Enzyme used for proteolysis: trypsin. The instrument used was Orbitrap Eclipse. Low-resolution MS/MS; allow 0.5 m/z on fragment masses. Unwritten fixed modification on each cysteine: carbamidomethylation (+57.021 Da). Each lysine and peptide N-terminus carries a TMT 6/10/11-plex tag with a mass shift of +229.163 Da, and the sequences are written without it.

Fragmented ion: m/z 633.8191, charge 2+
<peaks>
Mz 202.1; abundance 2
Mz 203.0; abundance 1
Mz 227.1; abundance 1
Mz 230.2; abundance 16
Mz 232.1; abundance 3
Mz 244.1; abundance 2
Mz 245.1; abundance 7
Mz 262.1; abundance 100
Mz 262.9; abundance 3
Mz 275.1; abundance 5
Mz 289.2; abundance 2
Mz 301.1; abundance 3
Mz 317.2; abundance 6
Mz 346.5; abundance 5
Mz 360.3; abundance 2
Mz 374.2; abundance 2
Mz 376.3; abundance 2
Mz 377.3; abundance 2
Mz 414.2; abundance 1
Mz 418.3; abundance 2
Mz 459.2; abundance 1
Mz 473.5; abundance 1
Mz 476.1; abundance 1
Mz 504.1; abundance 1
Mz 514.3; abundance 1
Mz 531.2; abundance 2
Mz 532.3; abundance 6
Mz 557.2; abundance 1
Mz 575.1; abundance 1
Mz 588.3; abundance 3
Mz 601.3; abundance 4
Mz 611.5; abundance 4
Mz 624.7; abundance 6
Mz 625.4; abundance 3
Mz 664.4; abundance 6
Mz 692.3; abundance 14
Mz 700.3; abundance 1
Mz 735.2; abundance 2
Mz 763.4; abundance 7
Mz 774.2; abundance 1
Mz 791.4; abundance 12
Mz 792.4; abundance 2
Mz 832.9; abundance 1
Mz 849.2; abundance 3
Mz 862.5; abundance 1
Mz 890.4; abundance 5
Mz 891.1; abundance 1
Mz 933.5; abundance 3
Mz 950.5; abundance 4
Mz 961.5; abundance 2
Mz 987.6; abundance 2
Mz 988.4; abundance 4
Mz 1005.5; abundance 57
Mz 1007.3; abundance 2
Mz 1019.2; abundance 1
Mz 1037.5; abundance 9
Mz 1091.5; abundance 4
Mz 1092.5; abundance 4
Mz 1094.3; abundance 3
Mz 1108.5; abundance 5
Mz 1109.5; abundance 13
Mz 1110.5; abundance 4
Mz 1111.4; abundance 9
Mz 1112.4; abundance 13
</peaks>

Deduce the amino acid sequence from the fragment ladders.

The precursor ion (m/z 633.8191, charge 2+) has a neutral mass of 1265.624 Da.

The y ladder begins at 19.018 (water plus a proton) and is read from the C-terminus:
y2 262.1: +243.1 = perhaps D + Q, or E + N, or G + W, or R + S (order unknown)
y ion 849.2: +587.1 = a gap, left open
y ion 950.5: +101.3 = T
From: last y ion; to: whole peptide (MH+); difference: 316.1 = S with the terminal +229.16

b-ion ladder, read starting at the N-terminus, from a single proton (1.007):
b1 317.2: +316.2 = S with the terminal +229.16
b2 418.3: +101.1 = T
b3 532.3: +114.0 = N
b4 692.3: +160.0 = C(+57.02)
b5 791.4: +99.1 = V
b6 890.4: +99.0 = V
b7 1005.5: +115.1 = D
b8 1092.5: +87.0 = S
The whole peptide (MH+ - H2O) lies 156.1 above the last b ion, matching R

It matches STNCVVDSR, which is 1265.624 Da by calculation.

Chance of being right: 0.99
Peak annotations:
245.1,y(2)-NH3
262.1,y(2)
289.2,a(1)
317.2,b(1)
418.3,b(2)
532.3,b(3)
664.4,a(4)
692.3,b(4)
763.4,a(5)
791.4,b(5)
792.4,b(5) iso1
849.2,y(7)
890.4,b(6)
950.5,y(8)
988.4,b(7)-NH3
1005.5,b(7)
1092.5,b(8)